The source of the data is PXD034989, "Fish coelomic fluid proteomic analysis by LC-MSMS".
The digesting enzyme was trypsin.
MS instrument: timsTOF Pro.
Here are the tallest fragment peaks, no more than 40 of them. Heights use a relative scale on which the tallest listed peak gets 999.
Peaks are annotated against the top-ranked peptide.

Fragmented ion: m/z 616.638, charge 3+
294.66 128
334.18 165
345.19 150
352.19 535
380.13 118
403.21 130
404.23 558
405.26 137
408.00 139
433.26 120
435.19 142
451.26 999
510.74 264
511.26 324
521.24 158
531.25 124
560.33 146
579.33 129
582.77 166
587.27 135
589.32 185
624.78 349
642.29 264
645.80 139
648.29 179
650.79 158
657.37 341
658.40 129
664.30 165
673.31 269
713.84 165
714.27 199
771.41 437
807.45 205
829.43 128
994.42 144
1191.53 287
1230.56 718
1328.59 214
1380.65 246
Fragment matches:
404.23,y3
657.37,y6
771.41,y7
352.19,b3
451.26,b4
294.66,b5²⁺
510.74,b9²⁺
1191.53,b11
624.78,b12²⁺
673.31,b13²⁺
334.18,b3-H2O
433.26,b4-H2O
587.27,b11-H2O²⁺
1230.56,b12-H2O
1328.59,b13-NH3
664.30,b13-H2O²⁺
713.84,b14-H2O²⁺
Proposed peptide: HTIVHESTDGNGPVWAK
Chance of being right: 99%
Mods: none
Chemical formula: C81H122N24O26
Calculated monoisotopic mass: 1846.8962 Da
Bond coverage: 9 of 16
Residues the ladder does not order: H1-I3, E6-D9, W15-K17